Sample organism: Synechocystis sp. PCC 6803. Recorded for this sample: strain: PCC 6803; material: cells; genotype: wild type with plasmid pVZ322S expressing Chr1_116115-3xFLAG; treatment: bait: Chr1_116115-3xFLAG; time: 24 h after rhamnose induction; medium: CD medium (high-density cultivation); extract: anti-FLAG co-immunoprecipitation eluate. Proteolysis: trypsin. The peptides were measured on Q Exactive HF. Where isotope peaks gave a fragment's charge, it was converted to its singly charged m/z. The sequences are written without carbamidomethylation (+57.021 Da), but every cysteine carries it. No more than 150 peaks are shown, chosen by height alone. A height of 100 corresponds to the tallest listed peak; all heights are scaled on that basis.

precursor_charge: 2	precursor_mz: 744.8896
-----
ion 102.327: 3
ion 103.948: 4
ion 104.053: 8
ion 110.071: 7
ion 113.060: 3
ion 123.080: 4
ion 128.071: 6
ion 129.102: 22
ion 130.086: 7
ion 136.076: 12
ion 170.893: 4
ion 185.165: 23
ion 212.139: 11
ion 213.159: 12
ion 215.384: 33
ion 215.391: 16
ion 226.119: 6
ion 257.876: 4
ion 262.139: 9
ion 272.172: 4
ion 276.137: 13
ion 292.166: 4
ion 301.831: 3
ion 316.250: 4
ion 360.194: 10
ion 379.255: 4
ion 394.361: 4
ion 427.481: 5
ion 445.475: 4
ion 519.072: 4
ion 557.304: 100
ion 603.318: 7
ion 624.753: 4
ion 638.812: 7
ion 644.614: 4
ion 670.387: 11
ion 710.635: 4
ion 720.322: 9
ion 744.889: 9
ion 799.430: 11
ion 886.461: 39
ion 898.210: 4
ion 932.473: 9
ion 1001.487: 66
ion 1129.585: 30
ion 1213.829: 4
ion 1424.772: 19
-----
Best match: LVM(ox)KDSEIPTSPR
Posterior probability: 0.99
Modified residues: oxidation on M3 | Molecular formula: C63H109N17O22S | Monoisotopic mass: 1487.7654 Da | Error: -0.5 ppm | Bonds covered: 8 of 12 | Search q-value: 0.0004 | From protein: Photosystem I reaction center subunit III (psaF, P29256)
Marked peaks:
imm(M)	104.053
a2	185.165
b2	213.159
y2	272.172
int. M(ox)K	276.137
b3	360.194
y5	557.304
b5	603.318
y11^2+	638.812
y6	670.387
prec^2+	744.889
y7	799.430
y8	886.461
b8	932.473
y9	1001.487
y10	1129.585